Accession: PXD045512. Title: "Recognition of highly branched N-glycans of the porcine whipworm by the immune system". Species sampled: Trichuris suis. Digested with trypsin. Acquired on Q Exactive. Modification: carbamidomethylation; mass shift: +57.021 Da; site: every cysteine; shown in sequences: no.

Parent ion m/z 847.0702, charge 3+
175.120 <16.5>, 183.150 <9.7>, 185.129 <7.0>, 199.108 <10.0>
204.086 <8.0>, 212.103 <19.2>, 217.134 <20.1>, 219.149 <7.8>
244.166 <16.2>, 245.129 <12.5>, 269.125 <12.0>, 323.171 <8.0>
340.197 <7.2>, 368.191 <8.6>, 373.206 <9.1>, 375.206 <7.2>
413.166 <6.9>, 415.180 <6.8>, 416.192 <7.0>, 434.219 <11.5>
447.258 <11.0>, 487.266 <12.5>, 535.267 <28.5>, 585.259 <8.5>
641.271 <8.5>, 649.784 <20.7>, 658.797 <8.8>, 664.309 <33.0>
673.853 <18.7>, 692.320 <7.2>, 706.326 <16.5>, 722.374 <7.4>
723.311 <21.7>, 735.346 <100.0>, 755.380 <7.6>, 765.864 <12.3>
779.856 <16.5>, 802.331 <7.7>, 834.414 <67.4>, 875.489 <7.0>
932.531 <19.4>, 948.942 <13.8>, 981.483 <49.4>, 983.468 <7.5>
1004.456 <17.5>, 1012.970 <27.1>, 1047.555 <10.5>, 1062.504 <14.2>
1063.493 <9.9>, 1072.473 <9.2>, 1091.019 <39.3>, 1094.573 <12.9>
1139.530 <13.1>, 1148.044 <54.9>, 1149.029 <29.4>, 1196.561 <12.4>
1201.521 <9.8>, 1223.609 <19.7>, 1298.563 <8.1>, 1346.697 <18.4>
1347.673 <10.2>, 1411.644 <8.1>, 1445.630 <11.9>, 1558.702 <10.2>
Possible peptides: {"FPNGVQASRDEDELFVAETGMAR": "99%"}
Mods: none
Formula: C108H167N31O38S
Monoisotopic mass: 2538.1809 Da
Error: +3.1 ppm
Matched intensity: 66%
Cleavages seen: 15 of 22
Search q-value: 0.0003
Taxon: Trichuris suis
Measured neutral mass: 2538.189 Da
Peak annotations: 735.346 is y7; 834.414 is y8; 1148.044 is y21 2+; 981.483 is y9; 1091.019 is y20 2+; 664.309 is y6; 535.267 is y5; 1012.970 is y18 2+; 723.311 is b13 2+; 649.784 is b12-H2O 2+; 217.134 is a2; 1223.609 is y11; 212.103 is internal PN; 1004.456 is y18-NH3 2+; 779.856 is b14 2+; 175.120 is y1; 1062.504 is y19 2+; 948.942 is y17 2+; 1139.530 is y21-NH3 2+; 1094.573 is y10; 245.129 is b2; 1196.561 is y22 2+; 269.125 is internal PNG; 1445.630 is b13; 434.219 is y4; 1558.702 is b14; 658.797 is b12 2+; 368.191 is internal PNGV; 1298.563 is b12-H2O; 416.192 is b4